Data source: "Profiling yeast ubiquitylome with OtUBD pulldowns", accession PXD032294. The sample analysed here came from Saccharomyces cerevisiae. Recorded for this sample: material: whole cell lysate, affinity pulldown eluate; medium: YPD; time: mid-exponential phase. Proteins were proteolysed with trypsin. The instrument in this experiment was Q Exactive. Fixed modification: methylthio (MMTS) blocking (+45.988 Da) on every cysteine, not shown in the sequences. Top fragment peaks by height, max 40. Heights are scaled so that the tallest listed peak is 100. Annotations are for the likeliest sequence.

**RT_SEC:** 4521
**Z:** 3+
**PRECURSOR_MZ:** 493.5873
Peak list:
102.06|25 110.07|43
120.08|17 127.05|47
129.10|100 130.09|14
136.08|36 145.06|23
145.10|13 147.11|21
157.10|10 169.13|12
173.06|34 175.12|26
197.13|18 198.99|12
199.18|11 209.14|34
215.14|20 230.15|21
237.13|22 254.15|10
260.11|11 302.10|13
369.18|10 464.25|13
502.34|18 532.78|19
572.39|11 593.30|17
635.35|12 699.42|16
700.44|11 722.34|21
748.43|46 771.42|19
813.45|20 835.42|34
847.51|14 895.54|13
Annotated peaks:
m/z 102.06: imm E
m/z 129.10: y1-H2O
m/z 130.09: y1-NH3
m/z 145.06: a2
m/z 147.11: y1
m/z 173.06: b2
m/z 302.10: b3
m/z 464.25: y4
m/z 532.78: y9++
m/z 593.30: y5
m/z 722.34: y6
m/z 771.42: y7-CH4SO
m/z 835.42: y7
Possible sequences: {"GDEITKLEEAM[+15.9949]VK": 0.99}
Modified residues: oxidation on M11 | Formula: C62H107N15O24S | Calculated monoisotopic mass: 1477.7334 Da | Matched intensity: 40% | Backbone bonds with an ion: 8 of 12 | Source protein: Eukaryotic translation initiation factor 3 subunit C (NIP1, P32497) | Organism: Saccharomyces cerevisiae | Residues whose order the peaks leave open: G1-D2, T5-K6, A10-V12